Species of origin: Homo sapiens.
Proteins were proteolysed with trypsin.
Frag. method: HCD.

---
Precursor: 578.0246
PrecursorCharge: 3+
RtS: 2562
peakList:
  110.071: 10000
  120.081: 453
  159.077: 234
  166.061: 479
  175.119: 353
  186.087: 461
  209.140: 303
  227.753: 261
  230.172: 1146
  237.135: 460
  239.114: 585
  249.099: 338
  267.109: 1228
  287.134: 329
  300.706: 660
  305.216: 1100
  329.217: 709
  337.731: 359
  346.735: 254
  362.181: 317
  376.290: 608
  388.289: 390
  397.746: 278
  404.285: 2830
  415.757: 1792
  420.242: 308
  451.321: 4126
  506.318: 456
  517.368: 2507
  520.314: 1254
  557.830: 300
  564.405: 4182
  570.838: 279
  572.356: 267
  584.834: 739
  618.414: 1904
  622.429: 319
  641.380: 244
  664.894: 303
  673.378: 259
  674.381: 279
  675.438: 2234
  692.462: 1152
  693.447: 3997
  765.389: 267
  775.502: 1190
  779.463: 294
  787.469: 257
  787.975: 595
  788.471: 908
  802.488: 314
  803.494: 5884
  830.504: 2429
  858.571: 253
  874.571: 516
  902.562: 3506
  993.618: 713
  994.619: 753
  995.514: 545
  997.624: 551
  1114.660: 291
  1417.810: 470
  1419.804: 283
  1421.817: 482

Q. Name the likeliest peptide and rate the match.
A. [TMTpro]-VLTGQVHELK[TMTpro] (0.99)

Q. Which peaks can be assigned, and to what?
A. 451.321: y1, 564.405: y2, 693.447: y3, 830.504: y4, 415.757: y4^2+, 1114.660: y7, 557.830: y7^2+, 664.894: y9^2+, 404.285: b1, 517.368: b2, 618.414: b3, 675.438: b4, 803.494: b5, 902.562: b6, 520.314: b7^2+, 584.834: b8^2+, 641.380: b9^2+, 376.290: a1, 775.502: a5, 874.571: a6, 572.356: precursor-NH3^3+, 159.077: TG internal, 186.087: GQ internal, 209.140: VH-CO internal, 237.135: VH internal, 239.114: HE-CO internal, 249.099: HE-H2O internal, 267.109: HE internal, 287.134: TGQ internal, 110.071: imm. H, 305.216: whole tag

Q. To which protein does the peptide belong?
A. Ceramide synthase 1 (CERS1, P27544), residues 309 to 318.

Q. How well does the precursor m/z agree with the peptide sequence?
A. The computed m/z is 578.0253; the error is therefore -1.2 ppm.

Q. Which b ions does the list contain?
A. b1, b2, b3, b4, b5, b6, b7, b8 and b9.